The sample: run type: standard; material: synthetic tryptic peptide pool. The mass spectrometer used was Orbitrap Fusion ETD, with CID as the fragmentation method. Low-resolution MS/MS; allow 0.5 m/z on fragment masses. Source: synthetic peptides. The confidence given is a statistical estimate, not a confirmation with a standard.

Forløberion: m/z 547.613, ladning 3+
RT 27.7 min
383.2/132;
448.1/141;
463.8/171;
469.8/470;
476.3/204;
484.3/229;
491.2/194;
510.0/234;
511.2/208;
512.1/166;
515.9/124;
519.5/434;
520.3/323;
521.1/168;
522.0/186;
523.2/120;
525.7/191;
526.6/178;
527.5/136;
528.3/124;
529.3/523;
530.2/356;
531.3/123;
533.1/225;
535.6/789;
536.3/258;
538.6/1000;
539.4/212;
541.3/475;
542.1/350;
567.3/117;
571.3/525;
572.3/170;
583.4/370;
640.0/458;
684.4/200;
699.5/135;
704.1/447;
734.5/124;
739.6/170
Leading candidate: YAKLFSC(cam)SLSTHAR
Certainty: 99%
Other candidates: nothing close
PTMs: carbamidomethylation on C7; Cleavages seen: 9 of 13
Annotated peaks:
383.2/132 <y3>;
448.1/141 <none>;
463.8/171 <none>;
469.8/470 <y12 3+>;
476.3/204 <b4>;
484.3/229 <y4>;
491.2/194 <none>;
510.0/234 <y9 2+>;
511.2/208 <none>;
512.1/166 <none>;
515.9/124 <none>;
519.5/434 <none>;
520.3/323 <none>;
521.1/168 <none>;
522.0/186 <none>;
523.2/120 <none>;
525.7/191 <none>;
526.6/178 <none>;
527.5/136 <none>;
528.3/124 <none>;
529.3/523 <none>;
530.2/356 <none>;
531.3/123 <none>;
533.1/225 <none>;
535.6/789 <none>;
536.3/258 <none>;
538.6/1000 <none>;
539.4/212 <none>;
541.3/475 <none>;
542.1/350 <none>;
567.3/117 <none>;
571.3/525 <y5>;
572.3/170 <y5 iso1>;
583.4/370 <y10 2+>;
640.0/458 <y11 2+>;
684.4/200 <y6>;
699.5/135 <none>;
704.1/447 <y12 2+>;
734.5/124 <none>;
739.6/170 <y13 2+>